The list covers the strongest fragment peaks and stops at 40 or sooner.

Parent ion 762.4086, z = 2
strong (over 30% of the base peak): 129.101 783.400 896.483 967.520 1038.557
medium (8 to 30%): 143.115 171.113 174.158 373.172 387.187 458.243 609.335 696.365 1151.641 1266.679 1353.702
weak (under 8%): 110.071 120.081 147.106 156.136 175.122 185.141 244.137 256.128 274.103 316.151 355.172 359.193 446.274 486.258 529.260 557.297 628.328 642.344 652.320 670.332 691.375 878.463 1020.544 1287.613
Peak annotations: 446.274 [y4], 609.335 [y5], 696.365 [y6], 783.400 [y7], 896.483 [y8], 967.520 [y9], 1038.557 [y10], 1151.641 [y11], 1266.679 [y12], 1353.702 [y13], 171.113 [b2], 373.172 [b4], 486.258 [b5], 557.297 [b6], 628.328 [b7], 1020.544 [y10-H2O], 274.103 [int ASD], 316.151 [int SDI], 359.193 [int ALSS], 387.187 [int ASDI]
Matches:
* VASDIAALSSYGTIR: 0.99
Modifications: none; Chemical formula: C66H110N18O23; Theoretical neutral mass: 1522.7991 Da; Mass error: +2.3 ppm; Intensity explained: 74%; Peptide ends: one end was not made by the enzyme; Order not fixed by the main ion series: V1-A2, G12-R15

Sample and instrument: Peptides were produced with trypsin as the protease.